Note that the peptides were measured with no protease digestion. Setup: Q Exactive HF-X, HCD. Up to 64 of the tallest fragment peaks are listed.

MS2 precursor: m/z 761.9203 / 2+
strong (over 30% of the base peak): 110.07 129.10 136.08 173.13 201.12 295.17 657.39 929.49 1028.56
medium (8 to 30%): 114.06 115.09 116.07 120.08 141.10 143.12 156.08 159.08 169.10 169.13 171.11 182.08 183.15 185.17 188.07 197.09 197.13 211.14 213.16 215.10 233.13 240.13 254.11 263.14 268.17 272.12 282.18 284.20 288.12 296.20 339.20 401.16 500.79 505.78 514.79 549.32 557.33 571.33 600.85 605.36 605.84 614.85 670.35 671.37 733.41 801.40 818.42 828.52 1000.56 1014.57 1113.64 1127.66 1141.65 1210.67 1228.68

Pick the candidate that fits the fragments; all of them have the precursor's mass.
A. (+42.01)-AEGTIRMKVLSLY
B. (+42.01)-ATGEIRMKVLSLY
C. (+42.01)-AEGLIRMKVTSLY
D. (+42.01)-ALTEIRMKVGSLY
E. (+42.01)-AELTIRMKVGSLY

B. b and y ions with a match: 14 for A, 16 for B, 8 for C, 8 for D and 8 for E.

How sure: 99%
Annotation: 182.08 -> y1; 295.17 -> y2; 114.06 -> b1; 215.10 -> b2; 272.12 -> b3; 401.16 -> b4; 670.35 -> b6; 801.40 -> b7; 929.49 -> b8; 1028.56 -> b9; 514.79 -> b9 2+; 1141.65 -> b10; 571.33 -> b10 2+; 1228.68 -> b11; 614.85 -> b11 2+; 671.37 -> b12 2+; 197.09 -> b2-H2O; 254.11 -> b3-H2O; 505.78 -> b9-H2O 2+; 1210.67 -> b11-H2O; 605.84 -> b11-H2O 2+; 1000.56 -> a9; 1113.64 -> a10; 288.12 -> int. TGE; 136.08 -> immonium Y